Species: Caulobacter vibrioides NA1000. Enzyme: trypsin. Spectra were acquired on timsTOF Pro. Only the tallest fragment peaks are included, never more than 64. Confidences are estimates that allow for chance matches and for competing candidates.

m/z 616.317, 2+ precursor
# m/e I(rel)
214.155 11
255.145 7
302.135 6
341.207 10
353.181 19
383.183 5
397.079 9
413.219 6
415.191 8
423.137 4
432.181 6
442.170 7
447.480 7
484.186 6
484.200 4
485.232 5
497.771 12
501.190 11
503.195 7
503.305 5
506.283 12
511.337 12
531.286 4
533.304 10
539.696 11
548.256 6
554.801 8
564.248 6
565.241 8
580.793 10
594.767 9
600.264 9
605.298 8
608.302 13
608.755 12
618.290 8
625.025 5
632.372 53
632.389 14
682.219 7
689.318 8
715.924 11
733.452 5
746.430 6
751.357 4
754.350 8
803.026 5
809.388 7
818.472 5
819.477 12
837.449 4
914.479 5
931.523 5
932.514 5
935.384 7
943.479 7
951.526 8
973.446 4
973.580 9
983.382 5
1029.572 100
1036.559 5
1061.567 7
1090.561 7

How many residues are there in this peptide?
The peptide has 12 residues.

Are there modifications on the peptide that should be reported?
Nope.

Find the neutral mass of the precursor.
Neutral mass: 1230.619 Da; formula: (m/z − 1.00728) × 2.

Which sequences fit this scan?
SDPNSVVSSLAR - 99%

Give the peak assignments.
1029.572,y10
632.372,y6
506.283,y10-H2O++
501.190,b5
533.304,y5
600.264,b6
818.472,y8
932.514,y9

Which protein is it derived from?
AlphaE superfamily protein (CCNA_01673, A0A0H3C9Z8), residues 75 to 86.

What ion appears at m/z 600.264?
m/z 600.264 is b6: the first 6 residues (SDPNSV), charge 1+.

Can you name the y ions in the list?
y5, y6, y8, y9 and y10.

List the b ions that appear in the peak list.
b5 and b6.